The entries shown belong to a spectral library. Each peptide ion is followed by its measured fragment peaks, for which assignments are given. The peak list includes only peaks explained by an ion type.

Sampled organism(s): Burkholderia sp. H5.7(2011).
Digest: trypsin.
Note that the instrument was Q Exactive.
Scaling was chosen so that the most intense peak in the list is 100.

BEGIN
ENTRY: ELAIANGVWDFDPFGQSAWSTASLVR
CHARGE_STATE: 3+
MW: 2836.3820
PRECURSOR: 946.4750
215.140	7 (a2)
217.134	21 (PF-CO internal)
243.135	10 (b2)
245.128	8 (PF internal)
274.186	7 (y2)
314.171	38 (b3)
430.207	23 (PFGQ internal)
474.303	9 (y4)
545.341	23 (y5)
646.384	22 (y6)
733.423	76 (y7)
753.892	26 (y14^2+)
768.425	10 (b8)
919.502	100 (y8)
990.542	45 (y9)
1060.547	7 (y10-NH3)
1077.572	54 (y10)
1245.646	8 (y12-NH3)
1262.641	35 (y12)
1506.760	21 (y14)
END
P(correct): 99%